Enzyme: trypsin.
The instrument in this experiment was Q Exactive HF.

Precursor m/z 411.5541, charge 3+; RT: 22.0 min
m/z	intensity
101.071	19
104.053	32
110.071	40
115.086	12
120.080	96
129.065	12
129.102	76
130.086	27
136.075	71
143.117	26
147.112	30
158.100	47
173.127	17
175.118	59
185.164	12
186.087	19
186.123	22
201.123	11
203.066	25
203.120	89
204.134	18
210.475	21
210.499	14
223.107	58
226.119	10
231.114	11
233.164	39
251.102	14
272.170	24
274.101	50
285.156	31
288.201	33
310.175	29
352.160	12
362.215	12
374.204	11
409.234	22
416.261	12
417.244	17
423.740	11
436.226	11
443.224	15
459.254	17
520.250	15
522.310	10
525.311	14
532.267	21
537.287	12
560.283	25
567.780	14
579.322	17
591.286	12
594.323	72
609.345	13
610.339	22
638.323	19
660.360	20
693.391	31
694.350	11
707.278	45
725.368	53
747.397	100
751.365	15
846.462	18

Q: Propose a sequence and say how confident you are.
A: ISDAVSKDELR
Confidence: 99%
Could also be: none in contention

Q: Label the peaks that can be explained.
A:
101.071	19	unknown
104.053	32	unknown
110.071	40	unknown
115.086	12	unknown
120.080	96	unknown
129.065	12	unknown
129.102	76	unknown
130.086	27	unknown
136.075	71	unknown
143.117	26	unknown
147.112	30	unknown
158.100	47	unknown
173.127	17	a2
175.118	59	y1
185.164	12	unknown
186.087	19	unknown
186.123	22	unknown
201.123	11	b2
203.066	25	unknown
203.120	89	unknown
204.134	18	unknown
210.475	21	unknown
210.499	14	unknown
223.107	58	unknown
226.119	10	unknown
231.114	11	unknown
233.164	39	unknown
251.102	14	unknown
272.170	24	unknown
274.101	50	internal SDA
285.156	31	unknown
288.201	33	y2
310.175	29	unknown
352.160	12	unknown
362.215	12	unknown
374.204	11	y6^2
409.234	22	unknown
416.261	12	unknown
417.244	17	y3
423.740	11	y7^2
436.226	11	unknown
443.224	15	unknown
459.254	17	y8^2
520.250	15	unknown
522.310	10	unknown
525.311	14	unknown
532.267	21	y4
537.287	12	unknown
560.283	25	y10^2
567.780	14	unknown
579.322	17	unknown
591.286	12	unknown
594.323	72	unknown
609.345	13	unknown
610.339	22	unknown
638.323	19	unknown
660.360	20	y5
693.391	31	unknown
694.350	11	unknown
707.278	45	unknown
725.368	53	unknown
747.397	100	y6
751.365	15	unknown
846.462	18	y7
Likely interfering peptide: AGDYQLR, charge 2, m/z 411.71; its peaks: 129.065 is b2, 416.261 is y3, 579.322 is y4, 694.350 is y5, 751.365 is y6